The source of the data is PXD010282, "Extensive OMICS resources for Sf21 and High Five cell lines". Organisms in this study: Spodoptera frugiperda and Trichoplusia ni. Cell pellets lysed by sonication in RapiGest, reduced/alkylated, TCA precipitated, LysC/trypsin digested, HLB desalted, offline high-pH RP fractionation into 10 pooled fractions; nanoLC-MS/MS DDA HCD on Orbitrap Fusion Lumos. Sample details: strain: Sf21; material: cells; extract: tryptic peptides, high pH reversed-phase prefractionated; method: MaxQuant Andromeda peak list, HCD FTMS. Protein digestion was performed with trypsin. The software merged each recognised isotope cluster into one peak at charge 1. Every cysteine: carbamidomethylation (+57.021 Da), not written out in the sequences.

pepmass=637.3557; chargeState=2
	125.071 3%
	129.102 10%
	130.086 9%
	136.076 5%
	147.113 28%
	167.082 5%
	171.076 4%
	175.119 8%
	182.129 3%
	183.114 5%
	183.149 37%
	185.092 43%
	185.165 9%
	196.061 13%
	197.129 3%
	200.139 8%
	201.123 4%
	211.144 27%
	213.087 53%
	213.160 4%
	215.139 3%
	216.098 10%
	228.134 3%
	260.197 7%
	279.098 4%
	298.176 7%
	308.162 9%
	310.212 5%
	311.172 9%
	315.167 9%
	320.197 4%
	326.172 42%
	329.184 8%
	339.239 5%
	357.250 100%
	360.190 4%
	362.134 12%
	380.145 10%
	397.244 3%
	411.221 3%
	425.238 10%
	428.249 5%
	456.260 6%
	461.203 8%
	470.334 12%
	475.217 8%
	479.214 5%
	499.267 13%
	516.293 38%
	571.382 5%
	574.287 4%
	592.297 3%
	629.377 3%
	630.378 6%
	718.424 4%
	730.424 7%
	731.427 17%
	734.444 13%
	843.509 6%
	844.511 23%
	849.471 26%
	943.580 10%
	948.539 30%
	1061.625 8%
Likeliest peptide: DPIVDYTLPIK
Certainty: firm
Calculated monoisotopic mass: 1272.6966 Da; Error: +0.2 ppm; Intensity explained: 67%; Bond coverage: 9 of 10; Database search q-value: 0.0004; Neutral mass: 1272.697 Da
Peak identities: 129.10 = y1-H2O+ | 130.09 = y1-NH3+ | 136.08 = immonium Y | 147.11 = y1+ | 183.15 = internal-PI-CO | 185.09 = a2+ | 185.17 = internal-IV-CO | 197.13 = internal-TL-H2O | 211.14 = internal-PI | 213.09 = b2+ | 213.16 = internal-IV | 215.14 = internal-TL | 260.20 = y2+ | 279.10 = internal-DY | 298.18 = a3+ | 308.16 = b3-H2O+ | 310.21 = internal-PIV | 326.17 = b3+ | 339.24 = y3-H2O+ | 357.25 = y3+ | 362.13 = internal-DYT-H2O | 380.15 = internal-DYT | 397.24 = a4+ | 425.24 = b4+ | 470.33 = y4+ | 479.21 = internal-VDYT | 571.38 = y5+ | 734.44 = y6+ | 849.47 = y7+ | 948.54 = y8+ | 1061.63 = y9+